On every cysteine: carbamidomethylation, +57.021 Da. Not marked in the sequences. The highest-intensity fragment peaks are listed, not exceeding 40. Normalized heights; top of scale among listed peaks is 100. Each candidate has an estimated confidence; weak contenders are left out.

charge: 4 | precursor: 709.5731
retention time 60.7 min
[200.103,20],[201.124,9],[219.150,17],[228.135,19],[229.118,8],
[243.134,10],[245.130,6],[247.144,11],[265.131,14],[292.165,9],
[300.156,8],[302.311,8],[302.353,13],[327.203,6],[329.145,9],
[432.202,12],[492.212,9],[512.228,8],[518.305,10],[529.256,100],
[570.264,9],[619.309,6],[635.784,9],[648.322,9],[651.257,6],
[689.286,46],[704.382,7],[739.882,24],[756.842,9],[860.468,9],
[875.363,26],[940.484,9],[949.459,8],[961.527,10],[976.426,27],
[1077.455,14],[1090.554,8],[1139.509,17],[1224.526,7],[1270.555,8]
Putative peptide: AQEYKPGMAYMIEVFTTWCPPCR
Reliability: very high, 99%
Lower-ranked matches: none
PTMs: only the fixed ones | Formula: C127H187N31O35S4 | Calculated monoisotopic mass: 2834.2689 Da | Measured neutral mass: 2834.263 Da | Residues whose order the peaks leave open: A1-Q2, K5-Y10, I12-E13, P21-R23
What each peak is: 432.202 -> y3; 529.256 -> y4; 265.131 -> y4++; 689.286 -> y5; 875.363 -> y6; 1077.455 -> y8; 1224.526 -> y9; 200.103 -> b2; 329.145 -> b3; 492.212 -> b4; 1139.509 -> b10; 570.264 -> b10++; 1270.555 -> b11; 635.784 -> b11++; 756.842 -> b13++; 512.228 -> y4-NH3; 201.124 -> int. EV-CO; 219.150 -> int. VF-CO; 229.118 -> int. EV; 243.134 -> int. IE; 245.130 -> int. MI; 247.144 -> int. VF; 292.165 -> int. YK; 651.257 -> int. PGMAYM

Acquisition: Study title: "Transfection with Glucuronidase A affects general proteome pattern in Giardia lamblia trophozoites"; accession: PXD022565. The biological material was derived from Giardia duodenalis assemblage B. Sample details: strain: WBC6; material: trophozoites; genotype: wild type (untransfected); medium: modified TYI-S-33. The digesting enzyme was trypsin. Fragmentation by HCD; spectra measured on Q Exactive HF.